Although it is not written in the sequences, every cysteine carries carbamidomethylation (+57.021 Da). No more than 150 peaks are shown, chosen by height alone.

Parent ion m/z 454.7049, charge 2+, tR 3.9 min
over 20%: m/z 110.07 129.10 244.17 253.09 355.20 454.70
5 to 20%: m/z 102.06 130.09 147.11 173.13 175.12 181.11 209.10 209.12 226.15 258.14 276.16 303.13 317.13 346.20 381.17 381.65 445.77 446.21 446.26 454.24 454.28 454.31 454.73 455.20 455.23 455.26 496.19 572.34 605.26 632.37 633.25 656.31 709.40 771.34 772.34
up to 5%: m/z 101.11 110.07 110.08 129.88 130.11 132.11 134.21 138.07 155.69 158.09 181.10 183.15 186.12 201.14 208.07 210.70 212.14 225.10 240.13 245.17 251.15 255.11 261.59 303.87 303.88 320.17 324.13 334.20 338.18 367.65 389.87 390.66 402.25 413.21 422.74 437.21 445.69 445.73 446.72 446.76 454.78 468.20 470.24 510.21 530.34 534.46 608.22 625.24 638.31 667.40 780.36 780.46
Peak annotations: 101.11 imm(K), 102.06 imm(E), 110.07 imm(H), 129.10 y1-H2O, 130.09 y1-NH3, 130.11 y1-H2O+i, 147.11 y1, 225.10 a2, 253.09 b2, 258.14 y2-H2O, 276.16 y2, 317.13 b5²⁺, 324.13 int(GHE), 381.17 int(WGH), 381.65 b6²⁺, 413.21 y3, 445.69 prec-H2O²⁺, 454.70 prec²⁺, 455.20 prec²⁺+i, 468.20 a4, 470.24 y4, 496.19 b4, 510.21 int(WGHE), 605.26 a5, 633.25 b5, 638.31 y5-H2O, 656.31 y5, 771.34 y6, 772.34 y6+i
Top hit: HDWGHEK
ID confidence: near certain, 99%
Calculated mass: 907.3937 Da
Explained intensity: 55%
Cleavages seen: 6 of 6
From protein: Kininogen-1 (KNG1, P01042)
Precursor neutral mass: 907.395 Da
Residues the ladder does not order: none

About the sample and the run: Organism(s): Homo sapiens. Experimental condition: material: right atrium biopsy; clinical group: mitral valve regurgitation; fraction: 7. Proteolytic enzyme: trypsin. Instrument = Q Exactive; fragmentation = HCD.